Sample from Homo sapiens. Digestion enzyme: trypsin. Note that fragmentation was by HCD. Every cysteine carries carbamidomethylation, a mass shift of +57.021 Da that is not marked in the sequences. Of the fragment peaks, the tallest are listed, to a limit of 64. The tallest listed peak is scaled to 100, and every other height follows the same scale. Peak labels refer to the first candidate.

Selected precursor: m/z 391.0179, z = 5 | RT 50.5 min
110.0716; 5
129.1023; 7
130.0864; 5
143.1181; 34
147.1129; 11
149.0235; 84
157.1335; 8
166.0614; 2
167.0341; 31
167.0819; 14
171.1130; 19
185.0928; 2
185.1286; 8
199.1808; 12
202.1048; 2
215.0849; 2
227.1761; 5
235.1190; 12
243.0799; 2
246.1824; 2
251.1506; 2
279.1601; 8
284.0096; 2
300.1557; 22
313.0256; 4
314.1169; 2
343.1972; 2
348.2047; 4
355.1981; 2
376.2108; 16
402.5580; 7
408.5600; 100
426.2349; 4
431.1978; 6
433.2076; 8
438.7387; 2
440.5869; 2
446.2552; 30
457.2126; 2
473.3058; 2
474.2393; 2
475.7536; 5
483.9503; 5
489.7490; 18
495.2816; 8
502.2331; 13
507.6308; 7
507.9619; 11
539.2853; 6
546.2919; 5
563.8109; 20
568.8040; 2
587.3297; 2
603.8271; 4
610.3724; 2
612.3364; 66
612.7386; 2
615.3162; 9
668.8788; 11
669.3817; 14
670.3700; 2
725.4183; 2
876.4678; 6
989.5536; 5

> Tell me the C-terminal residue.
Lysine, i.e. K.

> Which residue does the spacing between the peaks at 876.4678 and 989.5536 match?
Observed difference: 113.0858. Matching residue: leucine or isoleucine (L/I). Residue mass: 113.0841.

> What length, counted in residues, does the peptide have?
It has 17 residues.

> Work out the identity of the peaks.
y1 +K = 147.1129, y2 +V = 246.1824, y4 +NL = 473.3058, y5 +H = 610.3724, y7 +HE = 876.4678, y7(2+) = 438.7387, y8 +L = 989.5536, y8(2+) = 495.2816, y9(2+) +H = 563.8109, y9(3+) = 376.2108, y10(2+) +P = 612.3364, y10(3+) = 408.5600, y11(2+) +L = 668.8788, y11(3+) = 446.2552, y12(2+) +L = 725.4183, y12(3+) = 483.9503, y13(3+) +A = 507.6308, b2 +GL = 171.1130, b3 +E = 300.1557, b4 +M = 431.1978, b5 +A = 502.2331, b6 +L = 615.3162, y1-H2O = 129.1023, y1-NH3 = 130.0864, y10-NH3(2+) = 603.8271, a2 = 143.1181, a5 = 474.2393, internal AL-CO = 157.1335, internal AL = 185.1286, internal LL-CO = 199.1808, internal LL = 227.1761, internal PH = 235.1190, internal HL = 251.1506, internal LPH = 348.2047, immonium H = 110.0716, y13(3+) 13C = 507.9619, y11(2+) 13C = 669.3817

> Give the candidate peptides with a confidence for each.
GLEMALLPHLHEHNLVK
Confidence: 0.99
Also possible: nothing close